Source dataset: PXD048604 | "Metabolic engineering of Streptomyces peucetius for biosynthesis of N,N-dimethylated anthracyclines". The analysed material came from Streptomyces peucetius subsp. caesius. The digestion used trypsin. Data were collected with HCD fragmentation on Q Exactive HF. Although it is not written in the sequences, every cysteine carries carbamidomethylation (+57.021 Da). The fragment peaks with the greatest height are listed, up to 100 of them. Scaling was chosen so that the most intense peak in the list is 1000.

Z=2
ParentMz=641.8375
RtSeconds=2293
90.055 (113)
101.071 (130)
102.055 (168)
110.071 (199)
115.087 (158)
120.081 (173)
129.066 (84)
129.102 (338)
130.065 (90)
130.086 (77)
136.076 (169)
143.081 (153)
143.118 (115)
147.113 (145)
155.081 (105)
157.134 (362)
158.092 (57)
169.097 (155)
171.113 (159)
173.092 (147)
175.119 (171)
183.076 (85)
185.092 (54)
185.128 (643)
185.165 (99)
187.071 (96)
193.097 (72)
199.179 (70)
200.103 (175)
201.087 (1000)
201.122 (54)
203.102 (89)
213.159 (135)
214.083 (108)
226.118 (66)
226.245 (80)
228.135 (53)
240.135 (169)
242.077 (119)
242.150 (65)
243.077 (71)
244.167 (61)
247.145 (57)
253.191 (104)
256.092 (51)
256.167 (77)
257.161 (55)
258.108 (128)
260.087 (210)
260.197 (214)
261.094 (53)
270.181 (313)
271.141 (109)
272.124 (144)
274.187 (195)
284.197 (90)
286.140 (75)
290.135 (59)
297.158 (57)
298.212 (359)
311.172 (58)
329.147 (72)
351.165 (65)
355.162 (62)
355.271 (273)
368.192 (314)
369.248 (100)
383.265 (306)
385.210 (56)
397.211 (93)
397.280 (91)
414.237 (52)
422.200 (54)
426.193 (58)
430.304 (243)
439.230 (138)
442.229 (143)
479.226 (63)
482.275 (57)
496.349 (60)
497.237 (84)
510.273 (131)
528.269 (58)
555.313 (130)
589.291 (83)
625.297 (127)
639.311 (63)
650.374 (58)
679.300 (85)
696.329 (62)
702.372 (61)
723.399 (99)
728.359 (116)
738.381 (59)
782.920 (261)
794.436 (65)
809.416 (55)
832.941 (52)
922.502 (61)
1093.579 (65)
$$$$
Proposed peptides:
* ALIAGEPAAQAAEA - 0.99
Modifications: none | Formula: C55H91N15O20 | Calculated mass: 1281.6565 Da | Intensity explained: 35% | Backbone bonds with an ion: 9 of 13 | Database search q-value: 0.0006 | Residues whose order the peaks leave open: A1-L2, G5-E6, P7-A8, A12-E13
Assigned peaks: 90.055 -> y1; 101.071 -> immonium Q; 102.055 -> immonium E; 157.134 -> a2; 185.128 -> b2; 201.087 -> y2-H2O; 240.135 -> internal PAA; 242.150 -> internal IAG; 258.108 -> internal AGE; 271.141 -> internal AAQ; 272.124 -> y3-H2O; 290.135 -> y3; 298.212 -> b3; 355.162 -> internal AGEP; 368.192 -> internal PAAQ; 369.248 -> b4; 439.230 -> internal PAAQA; 555.313 -> b6; 723.399 -> b8; 728.359 -> y8; 794.436 -> b9; 922.502 -> b10